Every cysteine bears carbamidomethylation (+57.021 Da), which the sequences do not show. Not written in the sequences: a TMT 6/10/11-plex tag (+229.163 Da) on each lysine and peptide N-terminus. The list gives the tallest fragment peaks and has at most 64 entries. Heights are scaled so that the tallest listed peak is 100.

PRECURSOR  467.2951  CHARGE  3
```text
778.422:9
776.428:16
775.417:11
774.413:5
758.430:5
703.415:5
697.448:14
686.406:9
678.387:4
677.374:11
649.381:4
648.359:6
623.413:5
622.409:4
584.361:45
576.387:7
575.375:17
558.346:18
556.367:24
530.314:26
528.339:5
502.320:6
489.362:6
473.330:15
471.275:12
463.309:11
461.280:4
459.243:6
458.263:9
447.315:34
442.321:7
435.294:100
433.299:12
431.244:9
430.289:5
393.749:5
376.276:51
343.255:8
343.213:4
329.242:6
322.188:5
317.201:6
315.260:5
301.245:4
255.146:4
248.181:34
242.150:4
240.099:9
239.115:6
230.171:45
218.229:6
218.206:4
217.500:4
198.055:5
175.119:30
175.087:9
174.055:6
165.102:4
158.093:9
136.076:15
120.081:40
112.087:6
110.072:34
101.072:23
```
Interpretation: SPGLLQQAK, probability 99%
Modifications: only the fixed ones | Mass error: +2.4 ppm | Backbone bonds with an ion: 7 of 8 | Species: Rattus norvegicus | Observed mass: 1398.863 Da | Order taken from the database: P2-G3
Peak annotations: 101.072 imm. Q, 230.171 cleaved tag, 317.201 b1, 376.276 y1, 430.289 y2-NH3, 447.315 y2, 471.275 b3, 556.367 a4, 558.346 y3-NH3, 575.375 y3, 584.361 b4, 686.406 y4-NH3, 697.448 b5

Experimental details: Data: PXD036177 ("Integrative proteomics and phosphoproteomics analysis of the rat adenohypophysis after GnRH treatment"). Sample source (organism): Rattus norvegicus. Recorded for this sample: material: adenohypophysis; multiplexed conditions: negative control and GnRH (gonadorelin) treated. Protease used: trypsin. The instrument was Q Exactive HF, and the fragmentation method was HCD.